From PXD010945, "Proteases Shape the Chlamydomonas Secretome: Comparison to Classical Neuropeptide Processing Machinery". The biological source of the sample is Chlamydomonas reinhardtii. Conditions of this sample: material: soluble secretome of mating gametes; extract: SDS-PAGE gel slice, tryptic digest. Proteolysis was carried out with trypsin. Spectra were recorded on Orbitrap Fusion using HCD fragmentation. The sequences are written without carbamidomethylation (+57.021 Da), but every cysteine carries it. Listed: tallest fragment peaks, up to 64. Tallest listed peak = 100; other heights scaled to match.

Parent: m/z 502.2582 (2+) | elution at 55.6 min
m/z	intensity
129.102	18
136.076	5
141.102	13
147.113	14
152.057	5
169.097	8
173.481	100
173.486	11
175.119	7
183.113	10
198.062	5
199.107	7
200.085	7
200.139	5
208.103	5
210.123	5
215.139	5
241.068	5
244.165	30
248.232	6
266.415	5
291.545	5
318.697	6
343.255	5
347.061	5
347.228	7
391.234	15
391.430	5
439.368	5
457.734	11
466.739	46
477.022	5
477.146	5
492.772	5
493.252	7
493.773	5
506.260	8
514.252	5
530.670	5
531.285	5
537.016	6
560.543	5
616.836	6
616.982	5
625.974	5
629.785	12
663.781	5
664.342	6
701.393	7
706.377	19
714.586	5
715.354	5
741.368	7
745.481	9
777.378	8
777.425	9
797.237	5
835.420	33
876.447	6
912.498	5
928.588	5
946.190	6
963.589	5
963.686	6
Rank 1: APETVDFPK - near certain
Calculated monoisotopic mass: 1002.5022 Da
Error: -0.4 ppm
Backbone bonds with an ion: 7 of 8
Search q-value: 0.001
Cleavage: one end was not made by the enzyme
Stretches of unproven order: T4-V5
Explained peaks: 129.102 is y(1)-18, 141.102 is a(2), 147.113 is y(1), 169.097 is b(2), 244.165 is y(2), 391.234 is y(3), 457.734 is y(8)-18^2+, 466.739 is y(8)^2+, 493.252 is prec-18^2+, 506.260 is y(4), 706.377 is y(6), 835.420 is y(7)